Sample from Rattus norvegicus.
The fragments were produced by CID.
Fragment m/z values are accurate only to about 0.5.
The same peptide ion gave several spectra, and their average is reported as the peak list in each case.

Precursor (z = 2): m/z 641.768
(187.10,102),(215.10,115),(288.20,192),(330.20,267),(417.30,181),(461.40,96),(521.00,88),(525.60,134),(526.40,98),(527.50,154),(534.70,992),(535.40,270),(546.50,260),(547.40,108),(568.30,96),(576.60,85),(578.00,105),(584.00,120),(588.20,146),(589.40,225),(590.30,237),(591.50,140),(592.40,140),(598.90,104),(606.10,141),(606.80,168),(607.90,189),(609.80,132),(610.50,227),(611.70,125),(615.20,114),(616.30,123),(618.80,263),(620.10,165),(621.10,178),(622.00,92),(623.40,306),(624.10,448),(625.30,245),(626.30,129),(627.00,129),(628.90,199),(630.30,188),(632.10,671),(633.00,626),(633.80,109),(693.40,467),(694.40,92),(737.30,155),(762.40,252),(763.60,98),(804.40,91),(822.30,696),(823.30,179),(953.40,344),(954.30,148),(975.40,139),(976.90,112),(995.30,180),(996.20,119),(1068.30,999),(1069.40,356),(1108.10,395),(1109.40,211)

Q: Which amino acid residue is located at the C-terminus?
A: It is arginine (R).

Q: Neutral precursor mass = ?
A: Taking the proton mass 1.00728 off the m/z and then multiplying by 2 gives 1281.521 Da.

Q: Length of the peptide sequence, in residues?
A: Peptide length = 10 residues.

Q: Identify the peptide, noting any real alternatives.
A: {"DVDMEM[+15.9949]EEIR": "99%"}

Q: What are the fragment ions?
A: 187.10 (a2), 215.10 (b2), 288.20 (y2), 330.20 (b3), 417.30 (y3), 534.70 (y8^2+), 546.50 (y4), 547.40 (y4 isotope), 590.30 (b5), 693.40 (y5), 694.40 (y5 isotope), 737.30 (b6), 804.40 (y6-H2O), 822.30 (y6), 823.30 (y6 isotope), 953.40 (y7), 954.30 (y7 isotope), 995.30 (b8), 996.20 (b8 isotope), 1068.30 (y8), 1069.40 (y8 isotope)

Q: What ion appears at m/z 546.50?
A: m/z 546.50 represents y4, namely the last 4 residues (EEIR), charge 1+.

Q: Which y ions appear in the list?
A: y2, y3, y4, y5, y6, y7 and y8.